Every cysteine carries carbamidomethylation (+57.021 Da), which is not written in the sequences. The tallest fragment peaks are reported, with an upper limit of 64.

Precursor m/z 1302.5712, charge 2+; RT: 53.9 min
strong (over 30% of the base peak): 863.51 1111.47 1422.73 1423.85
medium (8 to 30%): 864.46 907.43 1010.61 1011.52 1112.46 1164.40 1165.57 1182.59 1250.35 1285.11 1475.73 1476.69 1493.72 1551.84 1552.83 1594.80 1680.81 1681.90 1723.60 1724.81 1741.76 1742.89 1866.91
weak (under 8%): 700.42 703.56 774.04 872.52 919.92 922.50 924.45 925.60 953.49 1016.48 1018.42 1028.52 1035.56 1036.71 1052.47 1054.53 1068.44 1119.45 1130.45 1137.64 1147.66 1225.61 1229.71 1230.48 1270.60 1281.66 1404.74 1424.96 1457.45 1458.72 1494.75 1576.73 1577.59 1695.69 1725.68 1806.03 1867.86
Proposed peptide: MLTYDNWEEPTITFPEDDPYK
Estimated probability: 90%
Alternatives: nothing close
PTMs: none | Elemental formula: C119H166N24O40S | Calculated mass: 2603.1414 Da | Mass error: -5.2 ppm | Share of listed intensity explained: 75% | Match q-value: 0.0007 | From protein: Adenosine 5'-phosphosulfate reductase 1 (cysH, P94498) | Residues: 1-21 | Taxon: Bacillus subtilis | Residues whose order the peaks leave open: M1-N6, P10-I12, P15-K21
Fragment assignments:
863.51 → y7
864.46 → y7 M+1
907.43 → b7-NH3
924.45 → b7
1010.61 → y8
1035.56 → b8-H2O
1111.47 → y9
1112.46 → y9 M+1
1164.40 → b9-H2O
1165.57 → b9-NH3
1182.59 → b9
1404.74 → y12-H2O
1422.73 → y12
1423.85 → y12 M+1
1475.73 → b12-H2O
1476.69 → b12-NH3
1493.72 → b12
1494.75 → b12 M+1
1551.84 → y13
1552.83 → y13 M+1
1576.73 → b13-H2O
1577.59 → b13-H2O M+1
1594.80 → b13
1680.81 → y14
1681.90 → y14 M+1
1724.81 → b14-NH3
1725.68 → b14-NH3 M+1
1741.76 → b14
1742.89 → b14 M+1
1866.91 → y15
1867.86 → y15 M+1

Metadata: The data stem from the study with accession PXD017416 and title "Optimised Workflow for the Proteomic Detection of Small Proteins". Sample origin: Bacillus subtilis subsp. subtilis str. 168. Sample details: strain: 168 trp+; material: cells (intracellular proteins); extract: Lys-C digest; method: LTQ Orbitrap Elite, CID. How were the ions fragmented? By CID. Expect fragment mass errors of up to 0.5 m/z.